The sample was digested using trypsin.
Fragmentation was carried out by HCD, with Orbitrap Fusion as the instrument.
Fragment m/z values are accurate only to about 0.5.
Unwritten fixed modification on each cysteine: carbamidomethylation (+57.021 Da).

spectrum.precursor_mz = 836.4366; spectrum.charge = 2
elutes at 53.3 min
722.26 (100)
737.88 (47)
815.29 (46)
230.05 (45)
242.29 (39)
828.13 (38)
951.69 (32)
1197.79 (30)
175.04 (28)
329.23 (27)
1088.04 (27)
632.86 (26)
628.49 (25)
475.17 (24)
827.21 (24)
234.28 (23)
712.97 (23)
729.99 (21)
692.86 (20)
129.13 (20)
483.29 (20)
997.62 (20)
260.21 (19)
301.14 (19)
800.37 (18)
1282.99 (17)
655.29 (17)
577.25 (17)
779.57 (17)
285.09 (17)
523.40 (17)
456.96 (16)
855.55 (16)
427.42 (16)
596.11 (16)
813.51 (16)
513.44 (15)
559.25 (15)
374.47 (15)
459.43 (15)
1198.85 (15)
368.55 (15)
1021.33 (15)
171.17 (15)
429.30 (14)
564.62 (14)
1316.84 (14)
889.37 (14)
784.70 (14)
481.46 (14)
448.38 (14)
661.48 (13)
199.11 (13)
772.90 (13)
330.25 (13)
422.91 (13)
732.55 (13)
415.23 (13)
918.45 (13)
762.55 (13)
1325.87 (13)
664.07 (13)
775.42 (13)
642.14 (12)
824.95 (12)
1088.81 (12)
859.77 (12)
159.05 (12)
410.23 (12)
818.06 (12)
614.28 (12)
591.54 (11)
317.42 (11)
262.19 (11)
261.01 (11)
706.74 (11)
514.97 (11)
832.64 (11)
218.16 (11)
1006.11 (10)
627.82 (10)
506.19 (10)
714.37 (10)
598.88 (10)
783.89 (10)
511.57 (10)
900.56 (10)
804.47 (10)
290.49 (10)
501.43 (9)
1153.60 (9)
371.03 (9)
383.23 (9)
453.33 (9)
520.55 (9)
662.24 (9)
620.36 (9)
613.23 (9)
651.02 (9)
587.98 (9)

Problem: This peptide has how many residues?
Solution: Its length is 16 residues.

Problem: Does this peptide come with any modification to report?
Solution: Yes, specifically carbamylation on the N-terminus.

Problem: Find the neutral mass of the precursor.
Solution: In daltons, 1670.859, from (m/z − 1.00728) × 2.

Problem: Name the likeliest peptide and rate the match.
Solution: (carb)-ADVTNLRSPAEAGLSK - 85%

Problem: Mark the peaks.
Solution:
y14 2+: 722.26
b2: 230.05
b11: 1197.79
b3: 329.23
y5: 475.17
y2: 234.28
y1-H2O: 129.13
b9: 997.62
a3: 301.14
b7: 813.51
b11 M+1: 1198.85
b13 or y13-H2O: 1325.87
b8: 900.56